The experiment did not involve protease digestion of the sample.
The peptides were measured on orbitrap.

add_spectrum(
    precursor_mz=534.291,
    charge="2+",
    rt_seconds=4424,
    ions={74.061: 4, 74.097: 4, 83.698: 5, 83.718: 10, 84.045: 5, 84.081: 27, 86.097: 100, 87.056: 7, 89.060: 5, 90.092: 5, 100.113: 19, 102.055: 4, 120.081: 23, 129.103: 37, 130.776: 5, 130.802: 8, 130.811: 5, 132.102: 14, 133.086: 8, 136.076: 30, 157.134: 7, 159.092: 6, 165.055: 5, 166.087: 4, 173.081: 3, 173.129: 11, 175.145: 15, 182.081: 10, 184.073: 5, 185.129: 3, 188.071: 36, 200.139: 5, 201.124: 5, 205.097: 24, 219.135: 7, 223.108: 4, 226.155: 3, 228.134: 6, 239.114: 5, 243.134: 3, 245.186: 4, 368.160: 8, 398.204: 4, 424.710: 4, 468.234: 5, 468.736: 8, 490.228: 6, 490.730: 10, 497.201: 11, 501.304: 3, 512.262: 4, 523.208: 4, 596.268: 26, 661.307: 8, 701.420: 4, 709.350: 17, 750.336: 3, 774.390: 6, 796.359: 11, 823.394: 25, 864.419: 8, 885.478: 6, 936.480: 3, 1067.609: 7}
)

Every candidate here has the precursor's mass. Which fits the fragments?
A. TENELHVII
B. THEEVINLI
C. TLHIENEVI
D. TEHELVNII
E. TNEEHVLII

B, i.e. THEEVINLI. Matched b and y ions: 5 for A, 10 for B, 3 for C, 8 for D and 5 for E.

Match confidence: 99%
Peak identities: 132.102 y_1, 245.186 y_2, 239.114 b_2, 368.160 b_3, 497.201 b_4, 596.268 b_5, 709.350 b_6, 823.394 b_7, 936.480 b_8, 468.736 b_8^2, 74.061 a_1, 84.045 Imm-E-18, 86.097 Imm-L/I, 87.056 Imm-N, 102.055 Imm-E